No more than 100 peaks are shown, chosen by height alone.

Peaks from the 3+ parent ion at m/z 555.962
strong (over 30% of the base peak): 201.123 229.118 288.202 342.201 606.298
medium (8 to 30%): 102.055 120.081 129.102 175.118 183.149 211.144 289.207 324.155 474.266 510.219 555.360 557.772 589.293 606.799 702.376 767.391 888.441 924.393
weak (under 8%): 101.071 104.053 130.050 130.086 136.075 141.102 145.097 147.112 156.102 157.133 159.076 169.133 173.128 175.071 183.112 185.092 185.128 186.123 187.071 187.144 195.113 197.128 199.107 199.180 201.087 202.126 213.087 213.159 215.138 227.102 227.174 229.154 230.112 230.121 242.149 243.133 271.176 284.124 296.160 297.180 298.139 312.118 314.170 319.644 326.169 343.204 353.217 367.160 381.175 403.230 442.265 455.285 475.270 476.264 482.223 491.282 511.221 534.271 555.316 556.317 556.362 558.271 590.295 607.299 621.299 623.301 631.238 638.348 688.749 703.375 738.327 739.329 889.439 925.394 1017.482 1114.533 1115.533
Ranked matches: {"DILIPPEGELDADLR": "99%"}
Calculated monoisotopic mass: 1664.8621 Da | From protein: Titin (TTN, Q8WZ42) | Position in protein: 20613-20627 | Organism: Homo sapiens | Precursor neutral mass: 1664.864 Da | Order not fixed by the main ion series: D1-I2, G8-E9
Peak labels:
102.055	immonium E
159.076	internal-EG-CO
175.118	y(1)
183.149	internal-IP-CO
187.071	internal-EG
195.113	internal-PP
199.107	internal-PE-CO
199.180	internal-IL-CO
201.123	a(2)
202.126	a(2) 13C
211.144	internal-IP
215.138	internal-EL-CO
227.102	internal-PE
227.174	internal-IL
229.118	b(2)
230.121	b(2) 13C
243.133	internal-EL
271.176	y(2)-NH3
284.124	internal-PEG
288.202	y(2)
289.207	y(2) 13C
324.155	internal-PPE
342.201	b(3)
343.204	b(3) 13C
381.175	internal-PPEG
403.230	y(3)
455.285	b(4)
474.266	y(4)
475.270	y(4) 13C
510.219	internal-PPEGE
511.221	internal-PPEGE 13C
557.772	y(10)^2
558.271	y(10)^2 13C
589.293	y(5)
590.295	y(5) 13C
606.298	y(11)^2
606.799	y(11)^2 13C
607.299	y(11)^2 13C2
623.301	internal-PPEGEL
702.376	y(6)
703.375	y(6) 13C
888.441	y(8)
889.439	y(8) 13C
1017.482	y(9)
1114.533	y(10)
1115.533	y(10) 13C

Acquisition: The biological source of the sample is Homo sapiens. Experimental condition: method: strong cation exchange fractionation; extract: strong cation exchange peptide fraction; fraction: SCX fraction 3. Proteolysis: trypsin. How were the ions fragmented? By HCD.